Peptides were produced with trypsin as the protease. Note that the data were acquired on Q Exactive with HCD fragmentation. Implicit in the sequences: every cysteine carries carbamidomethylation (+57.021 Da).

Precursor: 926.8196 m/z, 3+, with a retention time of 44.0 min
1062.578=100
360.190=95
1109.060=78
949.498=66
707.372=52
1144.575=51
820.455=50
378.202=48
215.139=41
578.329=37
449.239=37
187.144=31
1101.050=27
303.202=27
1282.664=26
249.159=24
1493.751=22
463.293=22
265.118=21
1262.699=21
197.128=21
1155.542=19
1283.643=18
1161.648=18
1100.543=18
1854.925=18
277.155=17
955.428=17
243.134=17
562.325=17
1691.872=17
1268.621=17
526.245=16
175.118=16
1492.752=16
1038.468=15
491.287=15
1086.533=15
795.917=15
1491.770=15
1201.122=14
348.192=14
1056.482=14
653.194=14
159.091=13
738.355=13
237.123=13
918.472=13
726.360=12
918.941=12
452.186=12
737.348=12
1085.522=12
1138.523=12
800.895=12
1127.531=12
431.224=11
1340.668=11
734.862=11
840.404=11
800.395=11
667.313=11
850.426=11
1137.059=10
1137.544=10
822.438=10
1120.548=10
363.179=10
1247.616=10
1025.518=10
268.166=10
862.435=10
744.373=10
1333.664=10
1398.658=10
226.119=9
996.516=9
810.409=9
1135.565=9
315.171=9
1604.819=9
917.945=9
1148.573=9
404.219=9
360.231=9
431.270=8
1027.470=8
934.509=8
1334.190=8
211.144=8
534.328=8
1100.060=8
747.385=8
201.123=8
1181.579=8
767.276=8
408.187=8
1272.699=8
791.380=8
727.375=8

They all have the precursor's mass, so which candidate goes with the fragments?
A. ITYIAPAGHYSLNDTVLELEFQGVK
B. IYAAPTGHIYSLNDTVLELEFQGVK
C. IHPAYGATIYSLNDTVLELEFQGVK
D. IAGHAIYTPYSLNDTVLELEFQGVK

Final answer: A, ITYIAPAGHYSLNDTVLELEFQGVK.

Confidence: very high, 99%
Identified fragments:
187.14 a2
197.13 b2-H2O
201.12 SL internal
215.14 b2
226.12 PAG internal
237.12 TY-CO internal
243.13 LE internal
249.16 YI-CO internal
265.12 TY internal
277.16 YI internal
303.20 y3
348.19 YIA internal
360.19 b3-H2O
363.18 PAGH internal
378.20 b3
449.24 TYIA internal
463.29 a4
491.29 b4
534.33 a5
562.33 b5
578.33 y5
707.37 y6
800.40 b15-H2O^2
800.90 b15-H2O^2 isotope
820.46 y7
850.43 b16-NH3^2
949.50 y8
996.52 y17^2
1062.58 y9
1100.06 y20-H2O^2
1100.54 y20-NH3^2
1101.05 b20^2
1109.06 y20^2
1135.57 y21-H2O^2
1144.58 y21^2
1161.65 y10
1201.12 y22^2
1262.70 y11
1282.66 y23^2
1491.77 y13
1691.87 y15